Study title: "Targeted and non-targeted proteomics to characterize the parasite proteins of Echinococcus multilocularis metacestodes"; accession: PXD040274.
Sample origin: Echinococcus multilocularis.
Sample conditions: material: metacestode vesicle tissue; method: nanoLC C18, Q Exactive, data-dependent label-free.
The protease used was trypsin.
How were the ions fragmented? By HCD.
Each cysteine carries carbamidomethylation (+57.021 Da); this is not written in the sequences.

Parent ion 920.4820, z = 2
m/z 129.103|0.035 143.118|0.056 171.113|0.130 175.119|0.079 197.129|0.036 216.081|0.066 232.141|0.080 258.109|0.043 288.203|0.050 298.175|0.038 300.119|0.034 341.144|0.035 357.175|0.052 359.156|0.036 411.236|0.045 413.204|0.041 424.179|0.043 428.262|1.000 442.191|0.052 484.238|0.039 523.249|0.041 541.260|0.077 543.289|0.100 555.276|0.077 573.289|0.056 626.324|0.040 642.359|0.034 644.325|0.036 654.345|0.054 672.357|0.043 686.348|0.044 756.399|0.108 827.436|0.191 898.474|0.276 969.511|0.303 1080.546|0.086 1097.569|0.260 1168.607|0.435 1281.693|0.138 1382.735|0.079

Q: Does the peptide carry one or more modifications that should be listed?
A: Negative.

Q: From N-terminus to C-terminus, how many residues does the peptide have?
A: Number of residues: 19.

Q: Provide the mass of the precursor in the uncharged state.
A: First m/z − 1.00728, then × 2: 1838.949 Da.

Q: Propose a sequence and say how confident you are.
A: VAADTTLAQAAANVDPVGR, 99%

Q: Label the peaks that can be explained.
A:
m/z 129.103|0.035[n/a] 143.118|0.056[a2] 171.113|0.130[b2] 175.119|0.079[y1] 197.129|0.036[int PV] 216.081|0.066[n/a] 232.141|0.080[y2] 258.109|0.043[int AAD] 288.203|0.050[n/a] 298.175|0.038[n/a] 300.119|0.034[n/a] 341.144|0.035[n/a] 357.175|0.052[b4] 359.156|0.036[int AADT] 411.236|0.045[y4-17] 413.204|0.041[n/a] 424.179|0.043[n/a] 428.262|1.000[y4] 442.191|0.052[n/a] 484.238|0.039[n/a] 523.249|0.041[n/a] 541.260|0.077[b6-18] 543.289|0.100[y5] 555.276|0.077[n/a] 573.289|0.056[n/a] 626.324|0.040[n/a] 642.359|0.034[y6] 644.325|0.036[n/a] 654.345|0.054[b7-18] 672.357|0.043[b7] 686.348|0.044[n/a] 756.399|0.108[y7] 827.436|0.191[y8] 898.474|0.276[y9] 969.511|0.303[y10] 1080.546|0.086[y11-17] 1097.569|0.260[y11] 1168.607|0.435[y12] 1281.693|0.138[y13] 1382.735|0.079[y14]

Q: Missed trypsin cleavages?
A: No.

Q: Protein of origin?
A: Guanine nucleotide-binding protein subunit beta (EmuJ_000200300, A0A087W0Z5), residues 24 to 42.

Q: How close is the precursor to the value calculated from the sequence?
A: Calculated m/z 920.4816 implies an error of +0.4 ppm.

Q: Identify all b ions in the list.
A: b2, b4 and b7.